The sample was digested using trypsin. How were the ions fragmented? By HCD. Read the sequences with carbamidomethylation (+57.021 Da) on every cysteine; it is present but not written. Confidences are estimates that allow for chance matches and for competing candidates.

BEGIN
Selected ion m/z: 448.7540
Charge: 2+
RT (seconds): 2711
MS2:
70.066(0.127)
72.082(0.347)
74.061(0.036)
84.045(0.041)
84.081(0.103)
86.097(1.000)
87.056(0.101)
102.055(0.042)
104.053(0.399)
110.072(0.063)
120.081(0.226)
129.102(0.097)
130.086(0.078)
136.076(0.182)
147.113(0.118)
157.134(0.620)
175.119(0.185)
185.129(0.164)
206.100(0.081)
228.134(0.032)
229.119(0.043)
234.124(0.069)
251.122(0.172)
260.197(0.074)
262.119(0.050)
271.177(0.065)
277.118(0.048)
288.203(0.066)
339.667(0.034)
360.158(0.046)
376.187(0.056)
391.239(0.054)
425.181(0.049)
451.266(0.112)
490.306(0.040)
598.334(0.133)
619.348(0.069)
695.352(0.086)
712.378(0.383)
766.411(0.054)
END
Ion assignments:
175.119 → y1
288.203 → y2
451.266 → y3
598.334 → y4
712.378 → y5
185.129 → b2
695.352 → y5-17
157.134 → a2
271.177 → a3
228.134 → int LN
234.124 → int NF-28
262.119 → int NF
425.181 → int NFY
86.097 → immonium L/I
87.056 → immonium N
120.081 → immonium F
136.076 → immonium Y
Peptide call: ALNFYLR (confidence 99%)
Modifications: none; Elemental formula: C43H65N11O10; Error: +2.1 ppm; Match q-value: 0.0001; Residues whose order the peaks leave open: A1-L2
Another precursor seems to contribute: MFEVMIK, charge 2, m/z 449.23; its peaks: y1 147.113, y2 260.197, y3 391.239, y4 490.306, y5 619.348, y6 766.411